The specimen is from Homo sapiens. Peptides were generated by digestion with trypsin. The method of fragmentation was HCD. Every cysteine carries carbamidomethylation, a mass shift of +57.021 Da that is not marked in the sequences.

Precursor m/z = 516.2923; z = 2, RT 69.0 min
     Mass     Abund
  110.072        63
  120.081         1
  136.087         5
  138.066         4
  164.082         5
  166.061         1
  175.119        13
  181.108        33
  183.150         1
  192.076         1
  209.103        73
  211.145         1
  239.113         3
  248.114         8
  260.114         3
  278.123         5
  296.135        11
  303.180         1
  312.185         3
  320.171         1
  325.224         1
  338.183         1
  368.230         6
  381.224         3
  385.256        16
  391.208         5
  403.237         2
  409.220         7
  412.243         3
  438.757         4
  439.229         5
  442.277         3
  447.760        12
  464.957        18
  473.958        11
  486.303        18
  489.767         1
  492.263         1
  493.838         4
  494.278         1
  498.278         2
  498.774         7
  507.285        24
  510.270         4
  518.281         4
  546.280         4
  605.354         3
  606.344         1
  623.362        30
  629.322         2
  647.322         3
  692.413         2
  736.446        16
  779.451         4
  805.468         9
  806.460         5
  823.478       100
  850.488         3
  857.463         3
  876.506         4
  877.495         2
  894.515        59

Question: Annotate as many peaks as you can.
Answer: y1 at 175.119, y3 at 385.256, y4 at 486.303, y5 at 623.362, y5++ at 312.185, y6 at 736.446, y7 at 823.478, y7++ at 412.243, y8 at 894.515, y8++ at 447.760, b2 at 209.103, b3 at 296.135, b4 at 409.220, b5 at 546.280, b6 at 647.322, b8 at 857.463, y3-NH3 at 368.230, y5-H2O at 605.354, y5-H2O++ at 303.180, y7-H2O at 805.468, y7-H2O++ at 403.237, y8-H2O at 876.506, y8-NH3 at 877.495, y8-H2O++ at 438.757, b3-H2O at 278.123, b4-H2O at 391.208, a2 at 181.108, a4 at 381.224, a5 at 518.281, prec-H2O++ at 507.285, int. PL-CO at 183.150, int. PL at 211.145, int. HT at 239.113, int. SLH-H2O at 320.171, int. SLH at 338.183, int. SLHT at 439.229, immonium H at 110.072

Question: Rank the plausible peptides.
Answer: HASLHTPLR
Estimated confidence: 99%